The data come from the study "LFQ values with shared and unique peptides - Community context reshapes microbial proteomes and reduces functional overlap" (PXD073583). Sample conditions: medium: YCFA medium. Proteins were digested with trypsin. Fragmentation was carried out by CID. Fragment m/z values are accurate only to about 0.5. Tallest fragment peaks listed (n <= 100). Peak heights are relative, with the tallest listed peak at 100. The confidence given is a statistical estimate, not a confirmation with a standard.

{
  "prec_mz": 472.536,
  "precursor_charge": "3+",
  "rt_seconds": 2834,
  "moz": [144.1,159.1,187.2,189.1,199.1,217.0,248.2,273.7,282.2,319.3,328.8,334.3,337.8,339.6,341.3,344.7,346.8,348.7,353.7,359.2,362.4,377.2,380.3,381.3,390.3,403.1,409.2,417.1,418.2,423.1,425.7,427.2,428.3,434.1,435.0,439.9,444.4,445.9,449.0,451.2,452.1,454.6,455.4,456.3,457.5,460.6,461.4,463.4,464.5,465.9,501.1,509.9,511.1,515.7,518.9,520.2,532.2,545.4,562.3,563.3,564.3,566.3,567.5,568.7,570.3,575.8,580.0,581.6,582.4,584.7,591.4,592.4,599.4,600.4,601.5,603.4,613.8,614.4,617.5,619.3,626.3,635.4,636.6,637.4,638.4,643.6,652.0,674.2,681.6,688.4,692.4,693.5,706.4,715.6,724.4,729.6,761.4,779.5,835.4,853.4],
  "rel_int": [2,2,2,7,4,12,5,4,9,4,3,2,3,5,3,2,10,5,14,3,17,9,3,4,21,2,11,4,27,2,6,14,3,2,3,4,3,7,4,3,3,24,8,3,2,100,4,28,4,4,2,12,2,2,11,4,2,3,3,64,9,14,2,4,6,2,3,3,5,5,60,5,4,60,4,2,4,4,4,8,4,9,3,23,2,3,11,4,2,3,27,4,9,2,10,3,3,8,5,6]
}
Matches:
1. DTYADASEWETK - 0.99
Matched intensity: 52%; Cleavages seen: 10 of 11; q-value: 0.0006
Matched peaks:
Imm-W 159.1
b2-18 199.1
b2 217.0
y2 248.2
y4^2 282.2
y5^2 346.8
b7-18^2 353.7
y3-18 359.2
y3 377.2
b3 380.3
y6^2 390.3
b8-18^2 418.2
b8^2 427.2
b4 451.2
y9-18^2 509.9
y9^2 518.9
y4 563.3
y4+i 564.3
b5 566.3
y10-18^2 591.4
y10^2 600.4
b6-18 619.3
b11^2 635.4
b6 637.4
b6+i 638.4
y5 692.4
y5+i 693.5
b7 724.4
y6 779.5
b8 853.4